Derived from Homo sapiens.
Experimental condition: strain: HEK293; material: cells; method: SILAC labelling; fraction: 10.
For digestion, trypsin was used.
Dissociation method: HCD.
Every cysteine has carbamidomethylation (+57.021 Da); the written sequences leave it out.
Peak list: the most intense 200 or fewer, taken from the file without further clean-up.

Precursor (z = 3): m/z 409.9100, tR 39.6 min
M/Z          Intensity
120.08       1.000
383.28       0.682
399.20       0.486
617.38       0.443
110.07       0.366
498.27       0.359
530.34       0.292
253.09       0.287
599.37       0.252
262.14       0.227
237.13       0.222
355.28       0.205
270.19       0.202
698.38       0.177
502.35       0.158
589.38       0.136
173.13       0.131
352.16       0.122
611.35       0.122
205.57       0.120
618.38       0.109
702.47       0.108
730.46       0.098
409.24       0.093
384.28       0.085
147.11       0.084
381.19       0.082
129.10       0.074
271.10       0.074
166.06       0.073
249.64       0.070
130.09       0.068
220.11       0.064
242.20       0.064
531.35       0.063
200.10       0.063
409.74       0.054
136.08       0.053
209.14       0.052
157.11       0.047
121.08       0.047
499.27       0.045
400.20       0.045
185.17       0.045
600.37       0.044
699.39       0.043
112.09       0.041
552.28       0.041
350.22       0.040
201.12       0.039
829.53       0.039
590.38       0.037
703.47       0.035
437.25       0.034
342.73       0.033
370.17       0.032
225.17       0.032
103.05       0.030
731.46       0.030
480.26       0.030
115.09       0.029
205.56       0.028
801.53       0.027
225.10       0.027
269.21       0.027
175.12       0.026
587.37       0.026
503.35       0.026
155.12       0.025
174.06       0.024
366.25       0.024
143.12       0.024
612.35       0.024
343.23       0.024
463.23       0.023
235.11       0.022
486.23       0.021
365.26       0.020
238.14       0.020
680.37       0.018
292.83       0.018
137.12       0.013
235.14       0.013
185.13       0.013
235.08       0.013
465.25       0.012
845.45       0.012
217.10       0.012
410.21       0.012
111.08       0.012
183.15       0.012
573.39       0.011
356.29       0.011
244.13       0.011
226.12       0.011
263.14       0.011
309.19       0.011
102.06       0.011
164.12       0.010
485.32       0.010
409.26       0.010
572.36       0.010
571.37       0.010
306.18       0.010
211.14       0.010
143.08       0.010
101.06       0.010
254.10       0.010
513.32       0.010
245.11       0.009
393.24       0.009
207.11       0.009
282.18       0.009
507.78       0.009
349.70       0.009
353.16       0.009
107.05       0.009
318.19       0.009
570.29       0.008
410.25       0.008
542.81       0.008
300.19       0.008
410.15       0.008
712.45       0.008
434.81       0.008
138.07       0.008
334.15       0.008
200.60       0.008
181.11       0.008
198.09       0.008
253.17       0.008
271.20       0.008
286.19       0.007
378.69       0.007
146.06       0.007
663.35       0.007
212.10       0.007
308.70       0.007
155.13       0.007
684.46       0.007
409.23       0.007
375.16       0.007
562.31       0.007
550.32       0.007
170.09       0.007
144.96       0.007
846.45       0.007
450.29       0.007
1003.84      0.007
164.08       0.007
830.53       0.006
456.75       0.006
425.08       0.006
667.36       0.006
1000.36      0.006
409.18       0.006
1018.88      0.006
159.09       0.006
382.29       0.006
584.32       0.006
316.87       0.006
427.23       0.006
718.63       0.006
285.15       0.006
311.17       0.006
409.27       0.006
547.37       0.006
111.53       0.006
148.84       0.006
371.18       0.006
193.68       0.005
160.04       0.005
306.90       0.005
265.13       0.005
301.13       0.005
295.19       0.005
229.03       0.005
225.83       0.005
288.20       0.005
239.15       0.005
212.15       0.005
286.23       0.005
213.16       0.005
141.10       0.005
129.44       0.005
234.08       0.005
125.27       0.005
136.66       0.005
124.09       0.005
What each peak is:
ion	m/z
immonium H	110.07
immonium H M+1	111.08
immonium R-NH3	112.09
immonium F	120.08
immonium F M+1	121.08
y1-H2O	129.10
y1-NH3	130.09
y1	147.11
int(SI-CO)	173.13
int(IV-CO)	185.17
y3++	200.10
y3++ M+1	200.60
int(SI)	201.12
int(FS-CO)	207.11
int(VH-CO)	209.14
int(IV)	213.16
int(FS-H2O)	217.10
int(HD-CO)	225.10
int(FS)	235.11
int(VH)	237.13
int(VH) M+1	238.14
a2	242.20
y2-H2O	244.13
y2-NH3	245.11
y4++	249.64
int(HD)	253.09
b2-NH3	253.17
int(HD) M+1	254.10
y2	262.14
y2 M+1	263.14
b2	270.19
b2 M+1	271.20
b5-H2O++	300.19
y5++	306.18
b5++	309.19
y6++	349.70
int(IVH)	350.22
int(VHD)	352.16
int(VHD) M+1	353.16
a3	355.28
a3 M+1	356.29
b3-H2O	365.26
b3-NH3	366.25
y3-H2O	381.19
b3	383.28
b3 M+1	384.28
y3	399.20
y3 M+1	400.20
int(SIVH)	437.25
int(IVHD)	465.25
y4-H2O	480.26
y4	498.27
y4 M+1	499.27
a4	502.35
a4 M+1	503.35
b4-NH3	513.32
b4	530.34
b4 M+1	531.35
a5	589.38
a5 M+1	590.38
b5-H2O	599.37
b5-H2O M+1	600.37
y5	611.35
y5 M+1	612.35
b5	617.38
b5 M+1	618.38
y6-H2O	680.37
y6	698.38
y6 M+1	699.39
a6	702.47
a6 M+1	703.47
b6-H2O	712.45
b6	730.46
b6 M+1	731.46
a7	801.53
b7	829.53
b7 M+1	830.53
y7	845.45
y7 M+1	846.45
Top hit: RILFSIVHDK [99%]
Molecular formula: C57H94N16O14 | Theoretical neutral mass: 1226.7135 Da | Mass error: -4.4 ppm | Explained intensity: 83% | Protein's organism: Homo sapiens | Neutral mass: 1226.708 Da | Residues the ladder does not order: R1-I2